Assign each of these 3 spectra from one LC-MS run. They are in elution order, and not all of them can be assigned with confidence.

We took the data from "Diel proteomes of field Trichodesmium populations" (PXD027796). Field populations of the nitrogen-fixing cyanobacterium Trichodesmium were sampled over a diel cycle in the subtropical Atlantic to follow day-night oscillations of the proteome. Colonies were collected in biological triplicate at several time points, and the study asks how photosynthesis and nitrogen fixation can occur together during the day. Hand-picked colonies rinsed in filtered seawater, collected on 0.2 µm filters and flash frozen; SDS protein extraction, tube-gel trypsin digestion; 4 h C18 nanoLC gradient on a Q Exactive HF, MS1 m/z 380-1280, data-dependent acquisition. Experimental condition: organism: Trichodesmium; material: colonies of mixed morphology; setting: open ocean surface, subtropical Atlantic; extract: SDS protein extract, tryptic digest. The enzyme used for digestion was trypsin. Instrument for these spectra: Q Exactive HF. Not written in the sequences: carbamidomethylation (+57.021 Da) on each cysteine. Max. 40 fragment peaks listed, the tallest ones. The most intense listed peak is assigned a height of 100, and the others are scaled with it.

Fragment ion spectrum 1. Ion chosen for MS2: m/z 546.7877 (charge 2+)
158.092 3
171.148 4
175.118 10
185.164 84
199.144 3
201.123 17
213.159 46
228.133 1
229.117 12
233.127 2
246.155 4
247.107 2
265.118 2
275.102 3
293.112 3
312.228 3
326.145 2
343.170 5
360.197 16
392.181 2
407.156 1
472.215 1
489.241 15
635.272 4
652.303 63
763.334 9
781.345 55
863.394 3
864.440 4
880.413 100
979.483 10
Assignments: y1 +R 175.118, y5 652.303, y6 +E 781.345, y7 +V 880.413, y8 +V 979.483, b2 +LV 213.159, b3 +V 312.228, y1-NH3 158.092, y5-NH3 635.272, y6-H2O 763.334, y7-NH3 863.394, a2 185.164, int(VV-CO) 171.148, int(VV) 199.144, int(VE-CO) 201.123, int(VE) 229.117
Possible identities:
1) LVVEFENSR | 0.95

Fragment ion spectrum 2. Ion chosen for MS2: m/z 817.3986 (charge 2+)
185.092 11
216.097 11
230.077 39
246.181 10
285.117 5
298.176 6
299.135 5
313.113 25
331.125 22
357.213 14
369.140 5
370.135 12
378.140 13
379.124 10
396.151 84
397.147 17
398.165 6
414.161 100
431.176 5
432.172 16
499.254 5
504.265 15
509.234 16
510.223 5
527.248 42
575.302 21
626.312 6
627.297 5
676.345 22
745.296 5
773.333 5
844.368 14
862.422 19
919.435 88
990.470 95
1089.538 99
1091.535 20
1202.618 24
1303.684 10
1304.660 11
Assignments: none
Possible identities: not identified

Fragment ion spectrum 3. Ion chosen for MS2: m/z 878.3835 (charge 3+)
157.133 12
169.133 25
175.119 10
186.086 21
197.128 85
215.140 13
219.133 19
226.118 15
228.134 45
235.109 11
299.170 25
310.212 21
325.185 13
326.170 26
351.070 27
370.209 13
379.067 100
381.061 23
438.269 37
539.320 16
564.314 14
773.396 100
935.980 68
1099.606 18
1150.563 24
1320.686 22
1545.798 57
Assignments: none
Possible identities: not identified